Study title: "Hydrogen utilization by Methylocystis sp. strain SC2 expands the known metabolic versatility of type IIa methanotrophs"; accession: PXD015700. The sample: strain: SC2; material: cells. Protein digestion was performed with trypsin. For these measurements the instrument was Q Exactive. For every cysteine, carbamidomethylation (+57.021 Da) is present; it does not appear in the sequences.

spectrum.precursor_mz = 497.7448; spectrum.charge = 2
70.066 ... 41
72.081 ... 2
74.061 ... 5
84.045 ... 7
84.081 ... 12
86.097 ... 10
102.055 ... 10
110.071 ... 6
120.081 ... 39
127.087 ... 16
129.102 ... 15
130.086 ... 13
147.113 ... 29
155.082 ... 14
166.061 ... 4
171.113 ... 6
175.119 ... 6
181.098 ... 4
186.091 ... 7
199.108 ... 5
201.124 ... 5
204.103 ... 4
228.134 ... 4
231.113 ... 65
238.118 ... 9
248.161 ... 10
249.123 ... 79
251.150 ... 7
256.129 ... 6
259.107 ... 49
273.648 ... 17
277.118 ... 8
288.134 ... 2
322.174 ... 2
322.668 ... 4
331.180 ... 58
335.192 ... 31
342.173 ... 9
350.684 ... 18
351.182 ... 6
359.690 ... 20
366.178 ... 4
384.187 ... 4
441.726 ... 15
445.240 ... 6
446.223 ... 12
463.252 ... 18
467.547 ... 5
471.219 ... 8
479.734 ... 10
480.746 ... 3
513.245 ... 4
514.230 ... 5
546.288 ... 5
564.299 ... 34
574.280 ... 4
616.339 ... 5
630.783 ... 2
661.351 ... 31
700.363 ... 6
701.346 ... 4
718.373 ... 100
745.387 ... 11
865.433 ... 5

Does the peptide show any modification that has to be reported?
No reportable modification.

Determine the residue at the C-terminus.
K = lysine.

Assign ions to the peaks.
- 147.113: y1
- 248.161: y2
- 335.192: y3
- 463.252: y4
- 564.299: y5
- 661.351: y6
- 331.180: y6++
- 718.373: y7
- 359.690: y7++
- 865.433: y8
- 277.118: b2
- 129.102: y1-H2O
- 130.086: y1-NH3
- 445.240: y4-H2O
- 446.223: y4-NH3
- 546.288: y5-H2O
- 273.648: y5-H2O++
- 322.174: y6-H2O++
- 322.668: y6-NH3++
- 700.363: y7-H2O
- 701.346: y7-NH3
- 350.684: y7-H2O++
- 259.107: b2-H2O
- 514.230: b5-H2O
- 102.055: a1
- 249.123: a2
- 127.087: int GP-CO
- 155.082: int GP
- 171.113: int PT-CO
- 181.098: int PT-H2O
- 199.108: int PT
- 238.118: int GPT-H2O
- 256.129: int GPT
- 384.187: int GPTQ
- 70.066: P immonium
- 74.061: T immonium
- 84.045: E-H2O immonium
- 84.081: K-NH3 immonium
- 120.081: F immonium

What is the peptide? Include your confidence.
1) EFGPTQSTK (0.99)

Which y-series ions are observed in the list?
y1, y2, y3, y4, y5, y6, y7 and y8.